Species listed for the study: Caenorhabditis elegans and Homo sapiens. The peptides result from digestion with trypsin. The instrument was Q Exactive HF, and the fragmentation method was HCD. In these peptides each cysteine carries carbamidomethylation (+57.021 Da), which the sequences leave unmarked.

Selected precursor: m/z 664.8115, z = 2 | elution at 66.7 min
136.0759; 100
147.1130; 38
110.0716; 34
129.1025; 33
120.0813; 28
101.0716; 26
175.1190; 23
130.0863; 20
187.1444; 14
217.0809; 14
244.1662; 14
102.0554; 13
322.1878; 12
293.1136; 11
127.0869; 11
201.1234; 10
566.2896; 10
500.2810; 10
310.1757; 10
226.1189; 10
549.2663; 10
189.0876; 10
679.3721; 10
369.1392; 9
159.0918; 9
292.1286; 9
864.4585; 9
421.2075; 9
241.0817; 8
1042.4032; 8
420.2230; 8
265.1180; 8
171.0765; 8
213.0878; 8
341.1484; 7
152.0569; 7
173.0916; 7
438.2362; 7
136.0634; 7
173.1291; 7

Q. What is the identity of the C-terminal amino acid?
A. K = lysine.

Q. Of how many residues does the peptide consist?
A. Peptide length = 11 residues.

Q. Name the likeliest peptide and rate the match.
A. GDYENAIQQYK
Match confidence: 99%

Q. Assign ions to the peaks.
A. Imm-Q (101.0716); Imm-E (102.0554); y1-H2O (129.1025); y1-NH3 (130.0863); Imm-Y (136.0759); y1 (147.1130); y2 (310.1757); y3-H2O (420.2230); y3-NH3 (421.2075); y3 (438.2362); y4-NH3 (549.2663); y4 (566.2896); y5 (679.3721); y7 (864.4585)

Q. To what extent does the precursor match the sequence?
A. The deviation from the calculated m/z of 664.8095 is +3.0 ppm.